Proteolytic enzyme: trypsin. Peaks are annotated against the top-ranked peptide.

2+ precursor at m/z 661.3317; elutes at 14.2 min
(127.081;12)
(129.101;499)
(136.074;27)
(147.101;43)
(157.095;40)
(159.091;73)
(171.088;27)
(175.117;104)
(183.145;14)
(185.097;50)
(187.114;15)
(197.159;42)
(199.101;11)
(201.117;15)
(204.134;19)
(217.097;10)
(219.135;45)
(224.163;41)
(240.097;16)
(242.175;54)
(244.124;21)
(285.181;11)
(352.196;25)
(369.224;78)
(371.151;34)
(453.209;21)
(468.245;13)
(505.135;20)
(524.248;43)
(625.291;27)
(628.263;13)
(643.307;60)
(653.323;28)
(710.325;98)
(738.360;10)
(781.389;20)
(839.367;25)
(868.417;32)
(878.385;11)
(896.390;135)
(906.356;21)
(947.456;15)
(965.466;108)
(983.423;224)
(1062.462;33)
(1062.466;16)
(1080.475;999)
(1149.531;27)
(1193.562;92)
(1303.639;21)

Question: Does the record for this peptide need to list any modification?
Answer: The answer is no.

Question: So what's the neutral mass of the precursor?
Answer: (m/z − 1.00728) × 2 = 1320.649 Da.

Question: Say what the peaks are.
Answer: {"136.074": "imm Y", "159.091": "imm W", "175.117": "y_1", "453.209": "y_3", "524.248": "y_4", "710.325": "y_5", "781.389": "b_7-17", "839.367": "y_6", "878.385": "y_7-18", "896.390": "y_7", "983.423": "y_8", "1062.466": "y_9-18", "1080.475": "y_9", "1193.562": "y_10"}

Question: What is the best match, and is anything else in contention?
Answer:
#1 KLPSGEWAYDR | 99%